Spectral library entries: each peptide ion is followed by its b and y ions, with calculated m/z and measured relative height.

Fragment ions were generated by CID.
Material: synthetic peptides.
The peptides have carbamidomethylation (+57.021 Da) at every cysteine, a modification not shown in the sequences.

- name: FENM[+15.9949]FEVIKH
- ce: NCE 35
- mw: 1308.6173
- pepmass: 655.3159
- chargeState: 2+
mz        Height    assignment
277.118   17        b2
284.172   21        y2
386.721   2         y6^2
391.161   11        b3
397.256   15        y3
460.239   7         y7^2
496.324   23        y4
517.260   100       y8^2
538.197   29        b4
577.781   14        b9^2
581.782   14        y9^2
625.367   35        y5
685.265   7         b5
772.435   26        y6
814.308   10        b6
913.376   19        b7
919.471   15        y7
1026.460  39        b8
1033.514  28        y8
1154.555  22        b9
1162.556  1         y9
//

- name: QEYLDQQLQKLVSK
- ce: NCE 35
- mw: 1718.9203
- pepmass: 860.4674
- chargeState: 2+
mz        Height    assignment
333.213   12        y3
446.297   25        y4
536.330   38        y9^2
574.392   25        y5
649.283   12        b5
650.385   12        y11^2
702.451   25        y6
731.917   100       y12^2
787.415   12        b13^2
796.438   25        y13^2
815.535   25        y7
943.594   25        y8
1071.652  75        y9
1146.543  25        b9
1186.679  50        y10
1299.763  12        y11
1486.790  38        b12
//

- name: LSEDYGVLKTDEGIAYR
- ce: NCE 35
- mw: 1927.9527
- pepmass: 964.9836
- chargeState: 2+
mz        Height    assignment
338.182   5         y2
409.219   10        y3
445.193   5         b4
503.266   2         b9^2
522.303   1         y4
526.772   2         y9^2
553.790   2         b10^2
579.325   24        y5
583.314   6         y10^2
608.256   3         b5
632.848   14        y11^2
661.359   6         y12^2
665.278   6         b6
675.825   2         b12^2
704.336   1         b13^2
708.367   58        y6
742.891   94        y13^2
760.878   3         b14^2
764.346   16        b7
796.396   2         b15^2
800.404   14        y14^2
823.394   22        y7
864.926   14        y15^2
877.430   14        b8
908.442   19        y16^2
924.442   100       y8
1005.525  6         b9
1052.537  71        y9
1106.573  11        b10
1165.621  82        y10
1221.600  34        b11
1264.690  12        y11
1321.711  37        y12
1350.642  10        b12
1484.774  7         y13
1520.748  5         b14
1591.785  3         b15
1599.801  2         y14
1754.848  3         b16
//

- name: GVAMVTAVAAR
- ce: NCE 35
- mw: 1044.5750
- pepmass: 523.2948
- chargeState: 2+
mz        Height    assignment
157.097   2         b2
175.119   4         y1
228.134   16        b3
246.156   36        y2
317.193   38        y3
359.175   21        b4
409.731   2         y8^2
416.262   51        y4
445.250   24        y9^2
458.243   66        b5
487.299   37        y5
559.291   24        b6
588.346   100       y6
630.328   39        b7
687.415   61        y7
729.396   38        b8
800.433   48        b9
818.455   23        y8
871.471   10        b10
889.492   28        y9
//

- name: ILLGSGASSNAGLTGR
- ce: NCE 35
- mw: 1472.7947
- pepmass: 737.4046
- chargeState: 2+
mz        Height    assignment
227.175   9         b2
232.140   5         y2
333.188   22        y3
340.259   5         b3
397.281   3         b4
446.272   6         y4
467.241   2         y10^2
484.313   5         b5
503.294   25        y5
539.268   2         y12^2
541.334   3         b6
567.779   8         y13^2
574.331   13        y6
612.372   11        b7
624.321   100       y14^2
680.863   19        y15^2
688.374   17        y7
699.404   6         b8
775.406   32        y8
786.436   3         b9
862.438   61        y9
900.479   5         b10
933.475   23        y10
971.516   10        b11
990.496   42        y11
1028.537  3         b12
1077.528  20        y12
1134.550  40        y13
1141.621  12        b13
1242.669  6         b14
1247.634  14        y14
//

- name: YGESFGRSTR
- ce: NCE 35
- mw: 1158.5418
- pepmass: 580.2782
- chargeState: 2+
mz        Height    assignment
175.119   8         y1
221.092   14        b2
276.167   5         y2
288.664   3         y5^2
350.135   7         b3
362.198   6         y6^2
363.199   16        y3
405.714   100       y7^2
437.167   5         b4
442.698   2         b8^2
470.236   9         y8^2
498.746   9         y9^2
519.300   2         y4
723.390   2         y6
797.358   9         b7
810.422   2         y7
884.390   5         b8
985.437   18        b9
//

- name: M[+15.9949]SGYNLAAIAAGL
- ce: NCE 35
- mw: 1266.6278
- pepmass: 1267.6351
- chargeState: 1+
mz        Height    assignment
569.202   1         b5
682.286   5         b6
699.440   3         y8
753.324   10        b7
813.483   2         y9
824.361   22        b8
937.445   68        b9
976.546   2         y10
1008.482  56        b10
1079.519  100       b11
1120.600  2         y12
1136.541  88        b12
//